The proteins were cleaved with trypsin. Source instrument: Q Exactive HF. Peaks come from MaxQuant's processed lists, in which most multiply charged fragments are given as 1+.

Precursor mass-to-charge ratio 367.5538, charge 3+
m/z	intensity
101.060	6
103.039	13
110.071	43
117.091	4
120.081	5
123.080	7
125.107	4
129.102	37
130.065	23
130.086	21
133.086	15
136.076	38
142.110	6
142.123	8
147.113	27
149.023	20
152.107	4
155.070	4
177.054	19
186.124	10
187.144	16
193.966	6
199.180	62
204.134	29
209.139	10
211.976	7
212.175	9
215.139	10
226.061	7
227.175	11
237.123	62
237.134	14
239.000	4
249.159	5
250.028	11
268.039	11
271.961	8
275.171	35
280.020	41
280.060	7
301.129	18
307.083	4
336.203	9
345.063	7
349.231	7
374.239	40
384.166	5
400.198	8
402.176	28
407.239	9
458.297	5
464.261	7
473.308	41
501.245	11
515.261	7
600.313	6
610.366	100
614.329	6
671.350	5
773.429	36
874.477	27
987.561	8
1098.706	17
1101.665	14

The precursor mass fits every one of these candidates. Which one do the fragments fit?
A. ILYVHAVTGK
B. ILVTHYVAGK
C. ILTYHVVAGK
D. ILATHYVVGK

C

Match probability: 99%
Annotated peaks: 147.11 -> y1; 204.13 -> y2; 275.17 -> y3; 374.24 -> y4; 473.31 -> y5; 610.37 -> y6; 773.43 -> y7; 874.48 -> y8; 987.56 -> y9; 227.18 -> b2; 129.10 -> y1-H2O; 130.09 -> y1-NH3; 186.12 -> y2-H2O; 199.18 -> a2; 187.14 -> internal LT-CO; 209.14 -> internal HV-CO; 215.14 -> internal LT; 237.13 -> internal HV; 301.13 -> internal YH; 336.20 -> internal HVV; 384.17 -> internal TYH-H2O; 400.20 -> internal YHV; 402.18 -> internal TYH; 407.24 -> internal HVVA; 501.25 -> internal TYHV; 515.26 -> internal LTYH; 110.07 -> imm H; 136.08 -> imm Y